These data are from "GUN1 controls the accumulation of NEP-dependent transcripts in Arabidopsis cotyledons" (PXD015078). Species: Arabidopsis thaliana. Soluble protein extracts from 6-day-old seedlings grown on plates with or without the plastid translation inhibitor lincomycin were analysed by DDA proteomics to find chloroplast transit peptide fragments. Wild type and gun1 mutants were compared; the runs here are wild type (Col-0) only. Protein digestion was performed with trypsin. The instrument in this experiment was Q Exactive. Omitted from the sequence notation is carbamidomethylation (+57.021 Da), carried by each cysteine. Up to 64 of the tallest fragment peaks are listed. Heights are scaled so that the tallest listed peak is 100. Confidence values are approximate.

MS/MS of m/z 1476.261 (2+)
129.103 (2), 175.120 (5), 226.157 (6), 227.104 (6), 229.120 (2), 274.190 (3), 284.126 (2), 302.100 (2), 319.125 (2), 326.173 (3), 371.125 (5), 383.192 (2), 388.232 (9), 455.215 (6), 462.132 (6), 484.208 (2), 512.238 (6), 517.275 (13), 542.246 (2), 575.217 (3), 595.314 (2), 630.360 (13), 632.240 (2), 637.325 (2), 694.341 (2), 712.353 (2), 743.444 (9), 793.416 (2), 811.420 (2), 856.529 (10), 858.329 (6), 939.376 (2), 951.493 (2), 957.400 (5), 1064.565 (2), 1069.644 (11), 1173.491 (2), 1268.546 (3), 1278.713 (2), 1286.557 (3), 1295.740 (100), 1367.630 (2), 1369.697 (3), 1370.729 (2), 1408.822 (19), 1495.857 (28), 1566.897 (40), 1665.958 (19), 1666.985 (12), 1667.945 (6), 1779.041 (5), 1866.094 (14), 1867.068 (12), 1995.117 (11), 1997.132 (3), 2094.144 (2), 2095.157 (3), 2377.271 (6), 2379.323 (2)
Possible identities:
#1 ADDCIGPEVESLVASLPEGGVLLLENVR [0.99]
Modifications: only the fixed ones | Cleavages seen: 21 of 27 | Taxon: Arabidopsis thaliana | Measured neutral mass: 2950.507 Da
Ion assignments:
y1: 175.12
int. PE: 227.10
int. EV: 229.12
y2: 274.19
int. GPE: 284.13
b3: 302.10
int. PEV: 326.17
int. GPEV: 383.19
y3: 388.23
int. PEVE: 455.22
b4: 462.13
y4: 517.28
int. PEVES: 542.25
b5: 575.22
y5: 630.36
b6: 632.24
y6: 743.44
y7: 856.53
b8: 858.33
b9: 957.40
y10: 1069.64
b11: 1173.49
b12-H2O: 1268.55
y12-NH3: 1278.71
b12: 1286.56
y12: 1295.74
b13-H2O: 1367.63
y13: 1408.82
y14: 1495.86
y15: 1566.90
y16: 1665.96
y17: 1779.04
y18: 1866.09
y19: 1995.12